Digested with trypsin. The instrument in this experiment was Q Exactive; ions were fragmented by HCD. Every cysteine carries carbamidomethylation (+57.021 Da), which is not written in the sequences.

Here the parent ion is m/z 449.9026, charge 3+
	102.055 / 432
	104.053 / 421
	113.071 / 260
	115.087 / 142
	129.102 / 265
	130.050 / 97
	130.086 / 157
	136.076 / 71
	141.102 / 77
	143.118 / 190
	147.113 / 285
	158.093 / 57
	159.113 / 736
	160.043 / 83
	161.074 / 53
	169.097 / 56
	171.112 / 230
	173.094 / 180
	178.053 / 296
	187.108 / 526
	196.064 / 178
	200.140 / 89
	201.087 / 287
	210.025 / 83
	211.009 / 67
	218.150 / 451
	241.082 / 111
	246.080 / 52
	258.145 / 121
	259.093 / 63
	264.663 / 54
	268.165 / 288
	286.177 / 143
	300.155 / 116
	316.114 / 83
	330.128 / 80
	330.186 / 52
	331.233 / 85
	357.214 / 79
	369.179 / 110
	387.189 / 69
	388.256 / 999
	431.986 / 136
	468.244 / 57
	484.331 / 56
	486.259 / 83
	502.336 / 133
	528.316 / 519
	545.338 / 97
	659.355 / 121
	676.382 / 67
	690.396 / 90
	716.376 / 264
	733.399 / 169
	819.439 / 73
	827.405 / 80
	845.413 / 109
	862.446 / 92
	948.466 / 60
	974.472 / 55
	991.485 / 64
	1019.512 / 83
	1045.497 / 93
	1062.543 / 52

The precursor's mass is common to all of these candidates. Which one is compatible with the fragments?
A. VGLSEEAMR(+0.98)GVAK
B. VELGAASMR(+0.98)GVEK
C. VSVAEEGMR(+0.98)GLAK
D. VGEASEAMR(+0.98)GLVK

C fits best. Looking at matched b and y ions, we get 9 for A, 1 for B, 13 for C and 2 for D.

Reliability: fairly high
Interpreted peaks:
- 102.06: imm E
- 104.05: imm M
- 129.10: y(1)-H2O
- 130.09: y(1)-NH3
- 143.12: int VA-CO
- 147.11: y(1)
- 159.11: a(2)
- 169.10: b(2)-H2O
- 171.11: int VA
- 173.09: int AE-CO
- 187.11: b(2)
- 200.14: y(2)-H2O
- 201.09: int AE
- 218.15: y(2)
- 241.08: int EE-H2O
- 258.15: int SVA
- 259.09: int EE
- 264.66: y(5)-NH3++
- 268.17: b(3)-H2O
- 286.18: b(3)
- 300.16: int VAE
- 316.11: int EEG
- 330.13: int AEE
- 330.19: y(6)-NH3++
- 331.23: y(3)
- 357.21: b(4)
- 387.19: int SVAE
- 388.26: y(4)
- 468.24: b(5)-H2O
- 486.26: b(5)
- 528.32: y(5)-NH3
- 545.34: y(5)
- 659.36: y(6)-NH3
- 676.38: y(6)
- 716.38: y(7)-NH3
- 733.40: y(7)
- 845.41: y(8)-NH3
- 862.45: y(8)
- 974.47: y(9)-NH3
- 991.49: y(9)
- 1045.50: y(10)-NH3